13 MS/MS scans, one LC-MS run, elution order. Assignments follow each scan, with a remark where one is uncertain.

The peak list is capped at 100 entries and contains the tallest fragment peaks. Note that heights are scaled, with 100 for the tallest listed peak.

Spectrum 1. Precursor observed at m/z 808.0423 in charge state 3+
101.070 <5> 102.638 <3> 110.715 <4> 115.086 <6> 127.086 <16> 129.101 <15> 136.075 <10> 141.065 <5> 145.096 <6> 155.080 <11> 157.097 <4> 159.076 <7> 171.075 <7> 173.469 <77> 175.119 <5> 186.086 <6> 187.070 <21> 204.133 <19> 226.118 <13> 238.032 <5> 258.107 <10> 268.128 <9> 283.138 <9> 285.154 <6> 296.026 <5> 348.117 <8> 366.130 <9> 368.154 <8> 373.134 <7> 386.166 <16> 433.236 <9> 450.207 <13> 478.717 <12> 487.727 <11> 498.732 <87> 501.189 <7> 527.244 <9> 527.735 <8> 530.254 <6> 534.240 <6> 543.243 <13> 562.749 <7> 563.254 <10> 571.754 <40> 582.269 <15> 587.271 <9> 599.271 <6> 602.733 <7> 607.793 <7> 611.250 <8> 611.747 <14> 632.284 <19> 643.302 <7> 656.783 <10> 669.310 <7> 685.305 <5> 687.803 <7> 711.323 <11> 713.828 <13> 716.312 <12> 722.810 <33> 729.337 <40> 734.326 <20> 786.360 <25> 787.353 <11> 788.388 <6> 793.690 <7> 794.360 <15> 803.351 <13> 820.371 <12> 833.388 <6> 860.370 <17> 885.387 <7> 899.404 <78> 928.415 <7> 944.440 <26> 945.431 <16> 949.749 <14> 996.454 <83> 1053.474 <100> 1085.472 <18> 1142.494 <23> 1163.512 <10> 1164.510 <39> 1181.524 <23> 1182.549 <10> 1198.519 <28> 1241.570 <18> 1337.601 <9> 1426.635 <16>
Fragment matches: -
Putative peptide: no reliable match
Neutral mass: 2421.105 Da

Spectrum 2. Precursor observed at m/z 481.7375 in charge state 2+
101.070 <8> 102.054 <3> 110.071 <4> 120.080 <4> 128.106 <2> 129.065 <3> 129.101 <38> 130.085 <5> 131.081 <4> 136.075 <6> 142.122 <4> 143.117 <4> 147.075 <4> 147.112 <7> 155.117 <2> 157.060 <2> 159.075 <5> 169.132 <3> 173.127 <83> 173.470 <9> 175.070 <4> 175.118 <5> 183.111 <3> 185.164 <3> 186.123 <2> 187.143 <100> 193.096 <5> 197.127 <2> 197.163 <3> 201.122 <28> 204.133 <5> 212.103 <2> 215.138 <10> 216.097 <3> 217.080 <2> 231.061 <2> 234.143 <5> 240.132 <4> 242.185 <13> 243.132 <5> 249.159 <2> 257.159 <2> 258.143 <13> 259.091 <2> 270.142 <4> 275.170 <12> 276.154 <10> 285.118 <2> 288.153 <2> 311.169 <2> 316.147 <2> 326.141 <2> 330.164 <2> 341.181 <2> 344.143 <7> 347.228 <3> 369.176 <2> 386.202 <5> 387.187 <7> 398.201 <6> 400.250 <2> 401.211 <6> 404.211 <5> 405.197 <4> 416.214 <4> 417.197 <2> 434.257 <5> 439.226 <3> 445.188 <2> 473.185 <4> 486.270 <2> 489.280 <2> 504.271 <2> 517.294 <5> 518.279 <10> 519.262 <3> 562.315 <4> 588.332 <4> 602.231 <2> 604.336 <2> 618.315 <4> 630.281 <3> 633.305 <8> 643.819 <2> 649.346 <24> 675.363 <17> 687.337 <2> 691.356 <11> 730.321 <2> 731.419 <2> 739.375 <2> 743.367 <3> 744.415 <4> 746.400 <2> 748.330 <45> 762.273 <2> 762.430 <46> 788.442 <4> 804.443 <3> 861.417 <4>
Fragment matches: 102.054 [imm. E] | 129.101 [y(1)-H2O] | 130.085 [y(1)-NH3] | 147.112 [y(1)] | 187.143 [a(2)] | 197.127 [b(2)-H2O] | 215.138 [b(2)] | 258.143 [y(2)-H2O] | 276.154 [y(2)] | 330.164 [b(3)] | 344.143 [IDD internal] | 417.197 [a(4)] | 445.188 [b(4)] | 473.185 [IDDE internal] | 518.279 [y(4)] | 633.305 [y(5)] | 730.321 [y(6)-H2O] | 748.330 [y(6)] | 861.417 [y(7)]
Putative peptide: TIDDELEK
Confidence: high
Mods: none
Theoretical neutral mass: 961.4604 Da
Share of listed intensity explained: 36%
Bonds covered: 6 of 7
Neutral mass: 961.460 Da

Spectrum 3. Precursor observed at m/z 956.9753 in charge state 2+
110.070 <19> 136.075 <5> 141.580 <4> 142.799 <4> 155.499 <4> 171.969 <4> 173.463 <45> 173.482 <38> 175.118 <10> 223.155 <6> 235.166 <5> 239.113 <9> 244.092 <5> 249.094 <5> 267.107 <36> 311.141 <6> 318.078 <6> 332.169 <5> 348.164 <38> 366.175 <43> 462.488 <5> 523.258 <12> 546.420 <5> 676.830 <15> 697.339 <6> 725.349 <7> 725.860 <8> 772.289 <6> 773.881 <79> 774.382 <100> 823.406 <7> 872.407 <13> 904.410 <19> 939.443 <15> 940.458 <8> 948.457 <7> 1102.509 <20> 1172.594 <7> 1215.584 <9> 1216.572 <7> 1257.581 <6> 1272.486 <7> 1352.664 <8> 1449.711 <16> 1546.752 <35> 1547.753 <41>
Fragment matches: 110.070 [imm. H] | 136.075 [imm. Y] | 175.118 [y(1)] | 239.113 [a(2)] | 249.094 [b(2)-H2O] | 267.107 [b(2)] | 332.169 [PPH internal] | 348.164 [b(3)-H2O] | 366.175 [b(3)] | 523.258 [y(4)] | 676.830 [y(11)(2+)] | 697.339 [b(6)] | 725.349 [y(12)(2+)] | 773.881 [y(13)(2+)] | 774.382 [y(13)(2+) isotope] | 823.406 [y(14)(2+)] | 939.443 [y(8)] | 1102.509 [y(9)] | 1215.584 [y(10)] | 1352.664 [y(11)] | 1449.711 [y(12)] | 1546.752 [y(13)] | 1547.753 [y(13) isotope]
Putative peptide: HEVPPHIYSITDNAYR isolated at M+1
Confidence: very high
Mods: none
Theoretical neutral mass: 1910.9275 Da
Share of listed intensity explained: 71%
Bonds covered: 9 of 15
Neutral mass: 1911.936 Da (M+1 peak)

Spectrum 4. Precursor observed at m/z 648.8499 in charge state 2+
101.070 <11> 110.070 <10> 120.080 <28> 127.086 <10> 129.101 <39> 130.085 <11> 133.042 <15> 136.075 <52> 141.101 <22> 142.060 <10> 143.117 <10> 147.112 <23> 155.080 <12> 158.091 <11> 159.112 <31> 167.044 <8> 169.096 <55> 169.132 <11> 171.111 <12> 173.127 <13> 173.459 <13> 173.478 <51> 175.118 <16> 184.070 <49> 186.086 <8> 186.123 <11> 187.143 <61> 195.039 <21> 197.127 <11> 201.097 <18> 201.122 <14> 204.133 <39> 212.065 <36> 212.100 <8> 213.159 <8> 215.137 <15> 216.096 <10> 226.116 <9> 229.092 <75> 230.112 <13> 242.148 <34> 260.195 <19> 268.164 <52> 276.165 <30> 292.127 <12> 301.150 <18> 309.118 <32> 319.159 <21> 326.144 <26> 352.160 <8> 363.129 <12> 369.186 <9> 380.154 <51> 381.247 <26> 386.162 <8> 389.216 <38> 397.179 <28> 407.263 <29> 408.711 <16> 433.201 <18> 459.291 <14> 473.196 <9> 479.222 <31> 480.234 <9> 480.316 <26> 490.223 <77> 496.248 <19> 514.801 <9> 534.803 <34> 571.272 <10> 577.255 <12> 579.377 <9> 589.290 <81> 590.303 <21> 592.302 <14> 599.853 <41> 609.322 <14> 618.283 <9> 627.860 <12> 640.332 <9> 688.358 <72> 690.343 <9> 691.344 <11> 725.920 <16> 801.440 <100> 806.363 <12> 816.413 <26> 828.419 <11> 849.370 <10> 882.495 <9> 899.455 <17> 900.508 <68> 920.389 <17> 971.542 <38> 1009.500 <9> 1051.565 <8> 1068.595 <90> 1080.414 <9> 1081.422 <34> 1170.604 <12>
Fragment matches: 129.101 [y(1)-H2O] | 130.085 [y(1)-NH3] | 141.101 [PA-CO internal] | 143.117 [AV-CO internal] | 147.112 [y(1)] | 169.096 [PA internal] | 171.111 [AV internal] | 186.123 [y(2)-H2O] | 201.097 [a(2)] | 204.133 [y(2)] | 212.065 [b(2)-NH3] | 212.100 [NP internal] | 213.159 [VL internal] | 229.092 [b(2)] | 268.164 [PAV internal] | 301.150 [y(3)-H2O] | 309.118 [b(3)-NH3] | 319.159 [y(3)] | 326.144 [b(3)] | 369.186 [a(4)] | 380.154 [b(4)-NH3] | 381.247 [PAVL internal] | 386.162 [VGNN[Deamidated] internal] | 397.179 [b(4)] | 433.201 [y(4)] | 473.196 [y(5)-NH3] | 479.222 [b(5)-NH3] | 480.316 [PAVLV internal] | 490.223 [y(5)] | 496.248 [b(5)] | 534.803 [y(11)(2+)] | 589.290 [y(6)] | 592.302 [b(6)-NH3] | 640.332 [prec-NH3(2+)] | 688.358 [y(7)] | 801.440 [y(8)] | 900.508 [y(9)] | 971.542 [y(10)] | 1051.565 [y(11)-NH3] | 1068.595 [y(11)]
Putative peptide: NNPAVLVVGNN[Deamidated]GK
Confidence: very high
Mods: deamidation on N11
Theoretical neutral mass: 1295.6834 Da
Share of listed intensity explained: 55%
Bonds covered: 11 of 12
Neutral mass: 1295.685 Da

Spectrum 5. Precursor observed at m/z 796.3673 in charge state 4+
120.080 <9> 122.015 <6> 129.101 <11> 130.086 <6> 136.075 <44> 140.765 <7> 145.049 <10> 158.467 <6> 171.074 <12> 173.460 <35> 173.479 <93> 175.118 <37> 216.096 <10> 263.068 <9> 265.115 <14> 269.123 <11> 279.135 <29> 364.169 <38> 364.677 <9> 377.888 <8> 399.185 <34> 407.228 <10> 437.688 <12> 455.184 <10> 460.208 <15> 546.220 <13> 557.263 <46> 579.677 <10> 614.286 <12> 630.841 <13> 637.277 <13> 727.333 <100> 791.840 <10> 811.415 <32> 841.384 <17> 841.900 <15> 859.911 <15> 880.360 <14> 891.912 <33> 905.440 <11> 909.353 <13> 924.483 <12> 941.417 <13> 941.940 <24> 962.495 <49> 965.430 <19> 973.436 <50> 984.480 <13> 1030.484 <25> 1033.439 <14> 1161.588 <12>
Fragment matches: 136.075 [imm. Y] | 175.118 [y(1)] | 216.096 [GSA internal] | 265.115 [b(2)] | 811.415 [y(8)] | 841.384 [y(15)(2+)] | 859.911 [y(16)-CH4SO(2+)] | 891.912 [y(16)(2+)] | 909.353 [b(8)] | 924.483 [y(9)] | 973.436 [y(17)(2+)]
Putative peptide: YTSQDEQGAAAIYTTQM[Oxidation]DEHLGGSAVQHR isolated at M+2
Confidence: high
Mods: oxidation on M17
Theoretical neutral mass: 3179.4214 Da
Share of listed intensity explained: 26%
Bonds covered: 8 of 28
Neutral mass: 3181.440 Da (M+2 peak)

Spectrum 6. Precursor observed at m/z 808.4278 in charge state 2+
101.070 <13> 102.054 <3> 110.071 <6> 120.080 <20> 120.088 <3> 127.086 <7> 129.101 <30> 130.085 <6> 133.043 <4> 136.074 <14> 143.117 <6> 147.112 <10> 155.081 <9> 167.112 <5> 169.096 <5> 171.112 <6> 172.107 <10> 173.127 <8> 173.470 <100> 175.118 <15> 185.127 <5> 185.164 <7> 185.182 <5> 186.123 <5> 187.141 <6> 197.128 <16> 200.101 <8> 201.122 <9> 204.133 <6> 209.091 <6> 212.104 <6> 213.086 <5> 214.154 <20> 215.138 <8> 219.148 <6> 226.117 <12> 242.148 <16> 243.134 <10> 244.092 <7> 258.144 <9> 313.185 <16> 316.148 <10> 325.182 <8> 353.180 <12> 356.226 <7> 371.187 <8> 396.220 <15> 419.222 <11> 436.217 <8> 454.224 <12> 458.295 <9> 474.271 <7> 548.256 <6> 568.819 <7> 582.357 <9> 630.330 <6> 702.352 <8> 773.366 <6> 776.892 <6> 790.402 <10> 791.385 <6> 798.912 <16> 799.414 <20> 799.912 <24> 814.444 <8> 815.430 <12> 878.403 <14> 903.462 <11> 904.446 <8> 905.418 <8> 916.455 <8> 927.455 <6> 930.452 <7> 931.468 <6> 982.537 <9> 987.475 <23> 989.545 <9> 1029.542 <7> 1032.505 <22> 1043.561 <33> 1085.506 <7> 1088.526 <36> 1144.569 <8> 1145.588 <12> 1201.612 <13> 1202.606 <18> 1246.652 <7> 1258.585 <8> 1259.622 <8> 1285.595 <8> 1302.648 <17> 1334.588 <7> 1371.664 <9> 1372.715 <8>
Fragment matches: 101.070 [a(1)] | 172.107 [a(2)] | 175.118 [y(1)] | 200.101 [b(2)] | 313.185 [b(3)] | 396.220 [b(4)-H2O] | 702.352 [y(6)] | 798.912 [prec-H2O(2+)] | 799.414 [prec-NH3(2+)] | 799.912 [prec-NH3(2+) isotope] | 815.430 [y(7)] | 930.452 [y(8)] | 987.475 [y(9)] | 1088.526 [y(10)] | 1201.612 [y(11)] | 1202.606 [y(11) isotope] | 1302.648 [y(12)]
Putative peptide: QALTITGDLGNDIQR isolated at M+1
Confidence: very high
Mods: none
Theoretical neutral mass: 1613.8373 Da
Share of listed intensity explained: 26%
Bonds covered: 9 of 14
Neutral mass: 1614.841 Da (M+1 peak)

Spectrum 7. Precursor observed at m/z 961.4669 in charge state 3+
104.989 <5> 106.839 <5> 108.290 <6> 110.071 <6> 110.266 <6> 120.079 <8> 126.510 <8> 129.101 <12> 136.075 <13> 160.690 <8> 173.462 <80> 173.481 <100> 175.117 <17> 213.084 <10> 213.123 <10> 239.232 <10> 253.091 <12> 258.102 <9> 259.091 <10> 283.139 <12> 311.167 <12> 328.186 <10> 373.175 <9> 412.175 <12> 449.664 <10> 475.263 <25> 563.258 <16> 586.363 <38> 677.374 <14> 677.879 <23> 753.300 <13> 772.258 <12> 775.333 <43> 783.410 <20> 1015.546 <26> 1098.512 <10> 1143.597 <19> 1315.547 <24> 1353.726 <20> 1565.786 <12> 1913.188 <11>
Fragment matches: 110.071 [imm. H] | 175.117 [y(1)] | 253.091 [b(2)] | 283.139 [PGQ internal] | 311.167 [PVN internal] | 563.258 [b(5)] | 586.363 [y(5)] | 677.374 [y(12)(2+)] | 677.879 [y(12)(2+) isotope] | 775.333 [b(7)] | 783.410 [y(14)(2+)] | 1015.546 [y(9)] | 1143.597 [y(10)] | 1315.547 [b(12)]
Putative peptide: DHPVNPDPGQEEPDPLQDNSIGLIQR isolated at M+2
Confidence: high
Mods: none
Theoretical neutral mass: 2879.3686 Da
Share of listed intensity explained: 39%
Bonds covered: 9 of 25
Neutral mass: 2881.379 Da (M+2 peak)

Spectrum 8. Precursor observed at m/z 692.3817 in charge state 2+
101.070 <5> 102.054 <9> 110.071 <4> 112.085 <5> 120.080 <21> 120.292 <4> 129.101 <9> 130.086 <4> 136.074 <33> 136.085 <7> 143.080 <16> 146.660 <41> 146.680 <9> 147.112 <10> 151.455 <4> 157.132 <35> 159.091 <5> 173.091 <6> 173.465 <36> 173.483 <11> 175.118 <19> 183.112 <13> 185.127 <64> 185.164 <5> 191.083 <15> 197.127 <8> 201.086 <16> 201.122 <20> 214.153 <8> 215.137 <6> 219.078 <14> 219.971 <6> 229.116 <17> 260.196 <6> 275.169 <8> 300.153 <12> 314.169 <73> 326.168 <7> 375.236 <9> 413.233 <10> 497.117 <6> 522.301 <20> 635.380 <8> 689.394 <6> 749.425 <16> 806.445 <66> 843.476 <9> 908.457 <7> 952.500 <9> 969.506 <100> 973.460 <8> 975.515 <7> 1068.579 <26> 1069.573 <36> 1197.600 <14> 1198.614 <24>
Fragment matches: 102.054 [imm. E] | 112.085 [imm. R-NH3] | 120.080 [imm. F] | 136.074 [imm. Y] | 157.132 [a(2)] | 173.091 [AE-CO internal] | 175.118 [y(1)] | 183.112 [SL-H2O internal] | 185.127 [b(2)] | 201.086 [AE internal] | 201.122 [SL internal] | 229.116 [EV internal] | 300.153 [AEV internal] | 314.169 [b(3)] | 375.236 [y(3)] | 413.233 [b(4)] | 522.301 [y(4)] | 635.380 [y(5)] | 749.425 [y(6)] | 806.445 [y(7)] | 969.506 [y(8)] | 1068.579 [y(9)]
Putative peptide: LAEVYGNIFSLR isolated at M+2
Confidence: very high
Mods: none
Theoretical neutral mass: 1380.7402 Da
Share of listed intensity explained: 61%
Bonds covered: 9 of 11
Neutral mass: 1382.749 Da (M+2 peak)

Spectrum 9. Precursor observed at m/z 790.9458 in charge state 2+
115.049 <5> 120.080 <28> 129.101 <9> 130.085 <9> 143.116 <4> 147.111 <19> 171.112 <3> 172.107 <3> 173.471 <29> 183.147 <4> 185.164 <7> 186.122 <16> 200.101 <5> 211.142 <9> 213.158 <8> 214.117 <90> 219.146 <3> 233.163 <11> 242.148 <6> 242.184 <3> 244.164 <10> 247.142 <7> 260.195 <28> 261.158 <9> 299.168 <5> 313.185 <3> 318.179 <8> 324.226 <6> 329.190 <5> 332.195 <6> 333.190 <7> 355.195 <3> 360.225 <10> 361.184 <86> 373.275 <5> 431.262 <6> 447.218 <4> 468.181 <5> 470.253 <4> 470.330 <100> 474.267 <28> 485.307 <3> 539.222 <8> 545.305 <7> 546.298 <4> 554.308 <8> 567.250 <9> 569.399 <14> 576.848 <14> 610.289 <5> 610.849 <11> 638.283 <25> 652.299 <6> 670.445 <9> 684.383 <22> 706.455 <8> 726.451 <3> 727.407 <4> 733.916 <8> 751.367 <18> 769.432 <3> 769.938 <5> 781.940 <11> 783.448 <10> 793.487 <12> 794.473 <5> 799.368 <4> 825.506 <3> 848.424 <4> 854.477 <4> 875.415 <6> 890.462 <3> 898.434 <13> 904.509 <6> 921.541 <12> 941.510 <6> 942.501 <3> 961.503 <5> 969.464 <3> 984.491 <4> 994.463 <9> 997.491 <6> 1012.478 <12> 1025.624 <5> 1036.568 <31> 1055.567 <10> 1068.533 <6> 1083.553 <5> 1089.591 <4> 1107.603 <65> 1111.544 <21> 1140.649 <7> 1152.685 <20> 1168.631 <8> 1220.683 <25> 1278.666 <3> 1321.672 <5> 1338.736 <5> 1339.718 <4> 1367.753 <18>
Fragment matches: 115.049 [b(1)] | 120.080 [imm. F] | 129.101 [y(1)-H2O] | 130.085 [y(1)-NH3] | 147.111 [y(1)] | 183.147 [PI-CO internal] | 186.122 [a(2)] | 211.142 [PI internal] | 214.117 [b(2)] | 219.146 [VF-CO internal] | 233.163 [FL-CO internal] | 242.184 [y(2)-H2O] | 247.142 [VF internal] | 260.195 [y(2)] | 261.158 [FL internal] | 324.226 [PIL internal] | 332.195 [FLA internal] | 333.190 [a(3)] | 360.225 [VFL internal] | 361.184 [b(3)] | 373.275 [y(3)] | 431.262 [VFLA internal] | 447.218 [FLAD internal] | 468.181 [DQSH internal] | 470.330 [y(4)] | 474.267 [b(4)] | 545.305 [b(5)] | 554.308 [y(10)(2+)] | 569.399 [y(5)] | 610.849 [y(11)(2+)] | 684.383 [y(12)(2+)] | 706.455 [y(6)] | 733.916 [y(13)(2+)] | 781.940 [prec-H2O(2+)] | 793.487 [y(7)] | 875.415 [b(8)] | 904.509 [y(8)-NH3] | 921.541 [y(8)] | 994.463 [b(9)-H2O] | 1012.478 [b(9)] | 1036.568 [y(9)] | 1083.553 [a(10)] | 1089.591 [y(10)-H2O] | 1107.603 [y(10)] | 1111.544 [b(10)] | 1220.683 [y(11)] | 1321.672 [b(12)] | 1367.753 [y(12)]
Putative peptide: [Carbamyl]-AVFLADQSHVPILK
Confidence: high
Mods: carbamylation on the N-terminus
Theoretical neutral mass: 1579.8722 Da
Share of listed intensity explained: 70%
Bonds covered: 13 of 13
Neutral mass: 1579.877 Da

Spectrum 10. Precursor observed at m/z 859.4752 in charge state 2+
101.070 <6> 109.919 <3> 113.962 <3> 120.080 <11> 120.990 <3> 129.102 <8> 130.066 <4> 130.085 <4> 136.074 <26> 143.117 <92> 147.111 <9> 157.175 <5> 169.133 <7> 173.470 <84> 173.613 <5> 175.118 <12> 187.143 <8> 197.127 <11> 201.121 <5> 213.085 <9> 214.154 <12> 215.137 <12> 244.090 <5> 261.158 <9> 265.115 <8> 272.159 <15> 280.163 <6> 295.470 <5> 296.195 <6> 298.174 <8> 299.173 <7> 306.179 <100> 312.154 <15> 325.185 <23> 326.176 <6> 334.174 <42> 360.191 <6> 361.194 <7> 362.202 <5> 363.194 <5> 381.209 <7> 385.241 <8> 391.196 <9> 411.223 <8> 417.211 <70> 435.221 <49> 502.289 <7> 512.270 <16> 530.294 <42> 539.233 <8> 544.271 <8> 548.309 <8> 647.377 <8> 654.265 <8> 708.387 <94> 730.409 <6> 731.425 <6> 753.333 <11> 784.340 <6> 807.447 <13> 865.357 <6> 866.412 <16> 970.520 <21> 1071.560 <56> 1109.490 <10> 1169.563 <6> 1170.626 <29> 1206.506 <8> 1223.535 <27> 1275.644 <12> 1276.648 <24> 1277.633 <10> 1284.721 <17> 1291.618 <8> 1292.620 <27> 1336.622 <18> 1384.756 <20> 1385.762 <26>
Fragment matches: 129.102 [y(1)-H2O] | 130.085 [y(1)-NH3] | 136.074 [imm. Y] | 143.117 [a(1)] | 147.111 [y(1)] | 169.133 [VP-CO internal] | 187.143 [TL-CO internal] | 197.127 [VP internal] | 201.121 [VT internal] | 215.137 [TL internal] | 265.115 [YT internal] | 280.163 [PVT-H2O internal] | 296.195 [VPV internal] | 298.174 [PVT internal] | 306.179 [a(2)] | 334.174 [b(2)] | 360.191 [YVP internal] | 411.223 [y(3)] | 417.211 [b(3)-H2O] | 435.221 [b(3)] | 512.270 [y(4)] | 530.294 [b(4)-H2O] | 548.309 [b(4)] | 647.377 [b(5)] | 708.387 [y(6)] | 730.409 [b(6)-H2O] | 807.447 [y(7)] | 970.520 [y(8)] | 1071.560 [y(9)] | 1170.626 [y(10)] | 1384.756 [y(12)] | 1385.762 [y(12) isotope]
Putative peptide: [Carbamidomethyl]-LYTLVTYVPVTTYK
Confidence: moderate
Neutral mass: 1716.936 Da

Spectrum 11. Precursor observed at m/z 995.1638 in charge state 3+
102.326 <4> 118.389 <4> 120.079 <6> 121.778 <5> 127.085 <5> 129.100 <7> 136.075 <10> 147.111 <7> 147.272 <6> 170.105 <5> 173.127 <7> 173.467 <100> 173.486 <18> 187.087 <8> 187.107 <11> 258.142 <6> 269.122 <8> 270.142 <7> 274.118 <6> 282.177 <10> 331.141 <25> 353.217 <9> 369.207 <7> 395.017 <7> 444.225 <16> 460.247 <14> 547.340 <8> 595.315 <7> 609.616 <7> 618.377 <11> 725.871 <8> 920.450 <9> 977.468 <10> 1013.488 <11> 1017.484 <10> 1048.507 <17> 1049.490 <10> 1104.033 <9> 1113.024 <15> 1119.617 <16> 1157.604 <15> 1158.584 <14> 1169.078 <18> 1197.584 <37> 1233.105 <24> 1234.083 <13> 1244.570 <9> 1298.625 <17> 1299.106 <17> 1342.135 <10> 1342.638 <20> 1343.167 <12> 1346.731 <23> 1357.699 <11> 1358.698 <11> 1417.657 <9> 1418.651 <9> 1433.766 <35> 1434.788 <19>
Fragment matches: 187.107 [b(2)] | 282.177 [b(3)-H2O] | 369.207 [b(4)-H2O] | 460.247 [y(4)] | 977.468 [y(17)(2+)] | 1048.507 [y(19)(2+)] | 1104.033 [y(20)-NH3(2+)] | 1169.078 [y(21)(2+)] | 1197.584 [y(22)(2+)] | 1233.105 [y(23)(2+)] | 1298.625 [y(24)(2+)] | 1342.135 [y(25)(2+)] | 1342.638 [y(25)(2+) isotope]
Putative peptide: VSLSMAGLQAADSVSHALQVQQWDGEVR isolated at M+1
Confidence: high
Mods: none
Theoretical neutral mass: 2981.4665 Da
Share of listed intensity explained: 26%
Bonds covered: 9 of 27
Neutral mass: 2982.470 Da (M+1 peak)

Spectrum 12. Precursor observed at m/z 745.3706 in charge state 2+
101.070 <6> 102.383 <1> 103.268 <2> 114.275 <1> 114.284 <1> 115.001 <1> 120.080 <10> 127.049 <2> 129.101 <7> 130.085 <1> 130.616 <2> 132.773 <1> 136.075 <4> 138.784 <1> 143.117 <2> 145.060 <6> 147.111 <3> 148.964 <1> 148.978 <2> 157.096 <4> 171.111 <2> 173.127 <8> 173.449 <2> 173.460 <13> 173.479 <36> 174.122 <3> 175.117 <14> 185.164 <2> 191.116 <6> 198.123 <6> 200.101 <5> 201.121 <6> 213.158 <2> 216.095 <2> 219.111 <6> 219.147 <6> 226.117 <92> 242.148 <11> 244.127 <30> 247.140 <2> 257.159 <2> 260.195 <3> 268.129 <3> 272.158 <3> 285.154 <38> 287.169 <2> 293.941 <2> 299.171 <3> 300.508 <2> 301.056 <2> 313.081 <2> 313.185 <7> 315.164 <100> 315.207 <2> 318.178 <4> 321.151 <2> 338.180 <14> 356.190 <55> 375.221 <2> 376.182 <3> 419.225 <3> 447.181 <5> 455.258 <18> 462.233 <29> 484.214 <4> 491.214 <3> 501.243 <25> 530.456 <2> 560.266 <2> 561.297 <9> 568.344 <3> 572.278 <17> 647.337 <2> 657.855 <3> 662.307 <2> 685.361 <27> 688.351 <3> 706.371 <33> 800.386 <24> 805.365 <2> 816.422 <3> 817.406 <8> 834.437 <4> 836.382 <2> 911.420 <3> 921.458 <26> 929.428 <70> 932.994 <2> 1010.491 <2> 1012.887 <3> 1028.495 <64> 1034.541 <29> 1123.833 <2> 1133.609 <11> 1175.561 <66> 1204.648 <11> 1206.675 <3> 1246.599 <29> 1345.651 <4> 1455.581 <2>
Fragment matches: 120.080 [imm. F] | 136.075 [imm. Y] | 143.117 [VA-CO internal] | 145.060 [b(1)] | 171.111 [VA internal] | 175.117 [y(1)] | 191.116 [AF-CO internal] | 219.111 [AF internal] | 219.147 [FV-CO internal] | 226.117 [b(2)-H2O] | 244.127 [b(2)] | 247.140 [FV internal] | 287.169 [a(3)] | 315.164 [b(3)] | 318.178 [VAF internal] | 321.151 [y(2)-NH3] | 338.180 [y(2)] | 376.182 [FVE internal] | 462.233 [b(4)] | 484.214 [y(3)-NH3] | 501.243 [y(3)] | 561.297 [b(5)] | 572.278 [y(4)] | 685.361 [y(5)] | 800.386 [y(6)] | 805.365 [b(7)] | 911.420 [y(7)-H2O] | 929.428 [y(7)] | 1010.491 [y(8)-H2O] | 1028.495 [y(8)] | 1175.561 [y(9)] | 1246.599 [y(10)]
Putative peptide: [Carbamyl]-TVAFVEDLAYYR
Confidence: high
Mods: carbamylation on the N-terminus
Theoretical neutral mass: 1488.7249 Da
Share of listed intensity explained: 60%
Bonds covered: 11 of 11
Neutral mass: 1488.727 Da

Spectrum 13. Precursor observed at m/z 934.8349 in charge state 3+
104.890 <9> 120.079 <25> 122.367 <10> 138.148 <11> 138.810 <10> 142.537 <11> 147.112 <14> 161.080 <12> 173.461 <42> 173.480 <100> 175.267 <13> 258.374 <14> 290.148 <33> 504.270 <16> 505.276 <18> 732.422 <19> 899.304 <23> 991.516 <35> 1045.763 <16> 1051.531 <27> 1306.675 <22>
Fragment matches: 120.079 [imm. F] | 147.112 [y(1)] | 290.148 [b(3)] | 732.422 [y(7)] | 991.516 [y(9)] | 1051.531 [y(21)(2+)] | 1306.675 [y(12)]
Putative peptide: AAFITPVPGGVGPMTVAMLMQNTVLSAK isolated at M+1
Confidence: low
Neutral mass: 2801.483 Da (M+1 peak)

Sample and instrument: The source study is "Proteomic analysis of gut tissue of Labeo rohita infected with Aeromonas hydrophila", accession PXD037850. Organism: Labeo rohita. Sample conditions: material: intestine tissue; treatment: vehicle (PBS injection); time: 48 hours post infection. The digest was prepared with trypsin. The instrument was Orbitrap Fusion, and the fragmentation method was HCD.